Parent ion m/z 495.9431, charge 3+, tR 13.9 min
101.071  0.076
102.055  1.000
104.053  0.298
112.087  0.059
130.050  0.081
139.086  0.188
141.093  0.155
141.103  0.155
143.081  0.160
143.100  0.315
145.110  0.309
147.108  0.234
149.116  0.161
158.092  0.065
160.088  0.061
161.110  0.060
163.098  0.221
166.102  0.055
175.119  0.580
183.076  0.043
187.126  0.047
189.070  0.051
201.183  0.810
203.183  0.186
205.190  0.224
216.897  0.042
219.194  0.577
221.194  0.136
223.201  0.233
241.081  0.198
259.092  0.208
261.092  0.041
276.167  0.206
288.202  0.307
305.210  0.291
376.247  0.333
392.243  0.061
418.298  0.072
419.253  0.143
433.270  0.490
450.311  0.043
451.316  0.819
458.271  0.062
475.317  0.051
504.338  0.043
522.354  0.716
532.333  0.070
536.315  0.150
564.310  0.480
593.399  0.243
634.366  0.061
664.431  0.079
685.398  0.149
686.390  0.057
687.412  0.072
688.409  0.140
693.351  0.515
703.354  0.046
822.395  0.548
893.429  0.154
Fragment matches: {"102.06": "E immonium", "104.05": "M immonium", "305.21": "tag ion", "376.25": "b1", "433.27": "b2", "451.32": "y1", "522.35": "y2", "536.32": "a3", "564.31": "b3", "664.43": "y4", "693.35": "b4", "822.40": "b5", "893.43": "b6"}
Assignment: [iTRAQ8plex]-AGMEEAAAK[iTRAQ8plex]
Confidence: 99%
Modified residues: an iTRAQ 8-plex tag on the N-terminus and an iTRAQ 8-plex tag on K9 | Molecular formula: C49[13C]14H108N16[15N]2O20S | Calculated mass: 1484.8118 Da | Precursor error: -2.9 ppm | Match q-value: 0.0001

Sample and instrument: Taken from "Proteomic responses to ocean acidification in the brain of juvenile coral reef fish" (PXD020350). Species: Acanthochromis polyacanthus. Experimental condition: material: whole brain; time: juvenile, 5 weeks old; extract: protein, tryptic peptides, SCX fractionated; mixed channels: control and elevated CO2 (short-term, long-term, inter-generational) for sensitive and tolerant parental phenotypes. Proteins were cut into peptides with trypsin. Data were collected on Q Exactive HF.